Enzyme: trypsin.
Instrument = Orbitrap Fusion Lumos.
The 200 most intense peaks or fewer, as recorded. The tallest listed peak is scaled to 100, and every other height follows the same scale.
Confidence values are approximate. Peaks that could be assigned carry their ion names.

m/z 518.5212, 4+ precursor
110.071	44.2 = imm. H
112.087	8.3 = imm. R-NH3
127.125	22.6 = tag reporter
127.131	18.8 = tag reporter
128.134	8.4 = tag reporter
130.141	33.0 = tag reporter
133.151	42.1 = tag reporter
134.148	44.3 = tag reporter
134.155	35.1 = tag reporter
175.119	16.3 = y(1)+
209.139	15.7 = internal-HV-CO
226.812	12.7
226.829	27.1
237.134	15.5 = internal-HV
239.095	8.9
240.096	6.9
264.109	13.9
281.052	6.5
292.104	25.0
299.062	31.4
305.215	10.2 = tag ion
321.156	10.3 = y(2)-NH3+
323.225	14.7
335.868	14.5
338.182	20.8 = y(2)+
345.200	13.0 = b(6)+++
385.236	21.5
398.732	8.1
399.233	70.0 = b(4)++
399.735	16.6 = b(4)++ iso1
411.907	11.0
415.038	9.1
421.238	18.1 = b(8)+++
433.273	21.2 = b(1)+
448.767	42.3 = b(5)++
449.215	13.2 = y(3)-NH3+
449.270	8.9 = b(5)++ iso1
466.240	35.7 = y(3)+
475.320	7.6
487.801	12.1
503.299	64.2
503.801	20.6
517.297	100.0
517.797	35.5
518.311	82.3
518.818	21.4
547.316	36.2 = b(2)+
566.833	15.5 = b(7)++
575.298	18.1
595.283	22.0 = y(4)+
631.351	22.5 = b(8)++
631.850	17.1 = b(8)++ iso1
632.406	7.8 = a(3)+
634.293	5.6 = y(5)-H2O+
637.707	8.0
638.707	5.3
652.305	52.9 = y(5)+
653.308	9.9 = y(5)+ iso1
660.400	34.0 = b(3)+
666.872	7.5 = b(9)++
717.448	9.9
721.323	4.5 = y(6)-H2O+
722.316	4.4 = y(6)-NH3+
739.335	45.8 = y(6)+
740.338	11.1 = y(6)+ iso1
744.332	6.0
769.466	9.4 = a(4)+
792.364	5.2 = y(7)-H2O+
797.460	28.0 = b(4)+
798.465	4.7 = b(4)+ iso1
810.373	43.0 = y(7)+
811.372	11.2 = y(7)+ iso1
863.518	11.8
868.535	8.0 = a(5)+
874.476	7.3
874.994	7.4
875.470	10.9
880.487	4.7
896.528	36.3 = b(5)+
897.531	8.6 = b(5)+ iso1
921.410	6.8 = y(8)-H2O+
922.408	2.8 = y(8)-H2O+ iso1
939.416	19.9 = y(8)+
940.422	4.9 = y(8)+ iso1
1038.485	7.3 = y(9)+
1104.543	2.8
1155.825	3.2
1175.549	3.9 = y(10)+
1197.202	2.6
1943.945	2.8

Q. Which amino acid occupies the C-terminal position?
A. The residue is arginine (R).

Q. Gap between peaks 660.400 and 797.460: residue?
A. They sit 137.060 apart, and that matches histidine (H) (residue mass 137.059).

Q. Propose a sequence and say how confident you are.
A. [TMTpro]-QNLHVHVEASGEQYR
Reliability: 99%
Also possible: none close

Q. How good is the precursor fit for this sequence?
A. -0.5 ppm, based on a calculated m/z of 518.5215.

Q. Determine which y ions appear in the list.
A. y1, y2, y3, y4, y5, y6, y7, y8, y9 and y10.